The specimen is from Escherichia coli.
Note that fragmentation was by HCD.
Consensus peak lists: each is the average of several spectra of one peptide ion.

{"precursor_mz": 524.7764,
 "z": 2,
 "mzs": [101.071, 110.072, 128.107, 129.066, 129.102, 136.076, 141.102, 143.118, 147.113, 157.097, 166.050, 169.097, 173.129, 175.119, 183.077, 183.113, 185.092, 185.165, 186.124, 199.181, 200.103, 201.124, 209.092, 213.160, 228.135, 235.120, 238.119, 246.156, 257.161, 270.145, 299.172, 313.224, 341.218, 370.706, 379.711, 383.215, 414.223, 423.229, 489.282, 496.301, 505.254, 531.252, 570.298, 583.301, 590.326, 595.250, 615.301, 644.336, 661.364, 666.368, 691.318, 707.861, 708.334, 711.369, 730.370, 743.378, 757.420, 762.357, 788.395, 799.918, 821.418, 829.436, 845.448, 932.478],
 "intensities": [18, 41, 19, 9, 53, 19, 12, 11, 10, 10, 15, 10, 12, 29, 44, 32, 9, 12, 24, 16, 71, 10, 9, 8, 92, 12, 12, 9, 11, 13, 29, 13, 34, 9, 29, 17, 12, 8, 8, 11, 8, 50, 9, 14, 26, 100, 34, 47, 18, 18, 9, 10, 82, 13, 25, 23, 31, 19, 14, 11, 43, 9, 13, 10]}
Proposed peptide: GAVLIGM[+15.9949]SER (99%)
Modified residues: oxidation on M7
Formula: C43H77N13O15S
Theoretical neutral mass: 1047.5383 Da
Matched intensity: 38%
Interpreted peaks: 175.119 [y1 +R] | 595.250 [y5] | 708.334 [y6 +I] | 821.418 [y7 +L] | 129.066 [b2 +GA] | 228.135 [b3 +V] | 341.218 [b4 +L] | 531.252 [y5-64] | 644.336 [y6-64] | 757.420 [y7-64] | 101.071 [a2] | 313.224 [a4]